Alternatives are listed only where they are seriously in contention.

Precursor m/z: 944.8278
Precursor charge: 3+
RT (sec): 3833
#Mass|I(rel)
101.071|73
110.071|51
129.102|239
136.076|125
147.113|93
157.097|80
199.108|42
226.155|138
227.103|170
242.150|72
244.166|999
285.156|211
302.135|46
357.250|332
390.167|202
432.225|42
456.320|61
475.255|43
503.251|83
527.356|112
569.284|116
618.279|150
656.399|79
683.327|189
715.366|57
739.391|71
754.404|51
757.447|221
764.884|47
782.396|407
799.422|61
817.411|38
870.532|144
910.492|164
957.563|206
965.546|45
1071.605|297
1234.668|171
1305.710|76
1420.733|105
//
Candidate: [Carbamyl]-IQFHNVKPEYLDAYNSLTEAVLPK (99%)
Elemental formula: C130H198N32O39; Error: +4.3 ppm; Bonds covered: 20 of 23; From protein: Protein NipSnap homolog 1 (NIPSNAP1, Q9BPW8); Taxon: Homo sapiens; Neutral mass: 2831.462 Da; Order not fixed by the main ion series: P8-L11
Fragment assignments: 101.071 [imm Q], 110.071 [imm H], 129.102 [a1+], 136.076 [imm Y], 147.113 [y1+], 157.097 [b1+], 199.108 [internal-PE-CO], 226.155 [y2-H2O+], 227.103 [internal-PE], 244.166 [y2+], 285.156 [b2+], 302.135 [internal-TEA], 357.250 [y3+], 390.167 [internal-PEY], 432.225 [b3+], 456.320 [y4+], 503.251 [internal-PEYL], 527.356 [y5+], 569.284 [b4+], 618.279 [internal-PEYLD], 656.399 [y6+], 683.327 [b5+], 754.404 [a6+], 757.447 [y7+], 782.396 [b6+], 870.532 [y8+], 910.492 [b7+], 957.563 [y9+], 1071.605 [y10+], 1234.668 [y11+], 1305.710 [y12+], 1420.733 [y13+]

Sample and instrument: Sample organism: Homo sapiens. Recorded for this sample: clinical group: histologically normal; time: adult; material: CD4+ T cells; extract: basic reversed-phase peptide fractionation; method: basic reversed-phase fractionation, LTQ Orbitrap Velos; fraction: 01. Protease: trypsin. Fragmentation mode: HCD.